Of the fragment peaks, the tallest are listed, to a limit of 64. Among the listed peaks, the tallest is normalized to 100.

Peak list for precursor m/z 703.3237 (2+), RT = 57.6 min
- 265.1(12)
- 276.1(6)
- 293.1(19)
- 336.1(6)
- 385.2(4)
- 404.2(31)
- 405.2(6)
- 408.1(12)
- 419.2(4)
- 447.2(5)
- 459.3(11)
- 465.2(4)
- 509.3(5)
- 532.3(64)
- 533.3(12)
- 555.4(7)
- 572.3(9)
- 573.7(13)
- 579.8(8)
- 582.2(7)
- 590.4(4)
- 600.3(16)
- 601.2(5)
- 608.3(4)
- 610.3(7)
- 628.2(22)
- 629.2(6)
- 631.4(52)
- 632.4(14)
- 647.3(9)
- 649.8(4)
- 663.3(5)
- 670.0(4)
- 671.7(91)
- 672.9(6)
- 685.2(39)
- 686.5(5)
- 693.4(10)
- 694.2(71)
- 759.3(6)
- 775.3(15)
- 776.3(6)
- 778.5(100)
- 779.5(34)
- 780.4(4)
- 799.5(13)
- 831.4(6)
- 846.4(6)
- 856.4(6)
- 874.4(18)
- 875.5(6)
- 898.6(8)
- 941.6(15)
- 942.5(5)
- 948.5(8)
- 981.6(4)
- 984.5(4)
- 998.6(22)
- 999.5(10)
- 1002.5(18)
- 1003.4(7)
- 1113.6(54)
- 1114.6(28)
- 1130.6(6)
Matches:
  YEDGYFVQGATR (almost certain)
Chemical formula: C63H88N16O21; Precursor error: +1.3 ppm; Intensity explained: 69%; Bond coverage: 8 of 11; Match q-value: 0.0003; From protein: DNA ligase (ligA, A0A7W0C0I8); Location: 125-136; Measured neutral mass: 1404.633 Da; Order not fixed by the main ion series: Y1-E2, G9-A10, T11-R12
Annotation: a2 (265.1), b2 (293.1), y4 (404.2), y4 isotope (405.2), b3 (408.1), b4-H2O (447.2), b4 (465.2), y5 (532.3), y5 isotope (533.3), a5 (600.3), b5-H2O (610.3), b5 (628.2), b5 isotope (629.2), y6 (631.4), y6 isotope (632.4), prec-H2O^2 (694.2), b6 (775.3), b6 isotope (776.3), y7 (778.5), y7 isotope (779.5), a7 (846.4), b7-H2O (856.4), b7 (874.4), b7 isotope (875.5), y8 (941.6), y8 isotope (942.5), b8-H2O (984.5), y9 (998.6), y9 isotope (999.5), b8 (1002.5), b8 isotope (1003.4), y10 (1113.6), y10 isotope (1114.6), b10 (1130.6)

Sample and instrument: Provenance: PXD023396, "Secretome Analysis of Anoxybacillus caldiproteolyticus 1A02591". The sample originates from Thermaerobacillus caldiproteolyticus. The sample: strain: 1A02591; material: culture supernatant (secretome); medium: casein medium (0.3% casein, 0.2% yeast extract, artificial seawater, pH 7.5); time: 12 h growth at 55°C; extract: TCA/acetone precipitated proteins, trypsin digest; genome: JAEILW000000000. Protease used: trypsin. Setup: LTQ Orbitrap Elite, CID. Fragment tolerance: 0.5 m/z.